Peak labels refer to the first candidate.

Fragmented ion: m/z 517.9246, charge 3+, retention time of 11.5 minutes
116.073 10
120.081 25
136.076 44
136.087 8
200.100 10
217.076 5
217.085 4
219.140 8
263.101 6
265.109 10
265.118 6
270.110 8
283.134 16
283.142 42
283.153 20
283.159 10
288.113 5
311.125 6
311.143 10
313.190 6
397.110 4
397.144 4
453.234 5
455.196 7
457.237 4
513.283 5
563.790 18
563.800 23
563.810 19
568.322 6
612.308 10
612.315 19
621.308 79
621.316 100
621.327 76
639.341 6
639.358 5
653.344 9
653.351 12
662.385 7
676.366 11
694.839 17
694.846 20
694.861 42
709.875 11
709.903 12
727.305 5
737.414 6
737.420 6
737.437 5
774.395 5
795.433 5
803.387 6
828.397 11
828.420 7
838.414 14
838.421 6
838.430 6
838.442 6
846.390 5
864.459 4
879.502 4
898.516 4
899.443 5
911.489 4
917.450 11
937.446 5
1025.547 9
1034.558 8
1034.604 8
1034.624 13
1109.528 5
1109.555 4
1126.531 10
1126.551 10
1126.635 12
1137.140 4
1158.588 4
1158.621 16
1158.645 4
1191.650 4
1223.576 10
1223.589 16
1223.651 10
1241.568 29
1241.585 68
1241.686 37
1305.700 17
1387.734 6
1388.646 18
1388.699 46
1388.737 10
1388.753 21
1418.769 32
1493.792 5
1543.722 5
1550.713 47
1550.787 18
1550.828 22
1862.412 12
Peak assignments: 116.073 y1+ +P, 612.308 y6+, 1025.547 y10+, 513.283 y10++, 1126.635 y11+ +T, 563.800 y11++, 1241.585 y12+ +D, 621.316 y12++, 1388.699 y13+ +F, 694.846 y13++, 311.143 b2+ +YF, 838.414 y8-NH3+, 1109.555 y11-NH3+, 1223.589 y12-H2O+, 283.142 a2+, 120.081 immonium F, 136.076 immonium Y
Assignment: YFDTAVSRPGRGEP
Conf.: 90%
Molecular formula: C68H102N20O22; Calculated monoisotopic mass: 1550.7478 Da; Explained intensity: 31%; Bond coverage: 6 of 13; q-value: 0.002; Protein match: HLA class I histocompatibility antigen, C alpha chain (HLA-C, P10321); Location: 31-44; Measured neutral mass: 1550.752 Da

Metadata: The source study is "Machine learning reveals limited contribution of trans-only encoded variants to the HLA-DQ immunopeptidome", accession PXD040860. The sample was sourced from Homo sapiens. Conditions of this sample: run type: fraction series; strain: IHW09052; material: HLA-homozygous B lymphoblastoid cells; medium: RPMI with 15% fetal bovine serum and sodium pyruvate; extract: HLA-DQ-bound peptides (SPVL3 antibody affinity eluate); fraction: RP-HPLC fraction 18. These are peptides measured without any protease digest. MS instrument: TripleTOF 5600.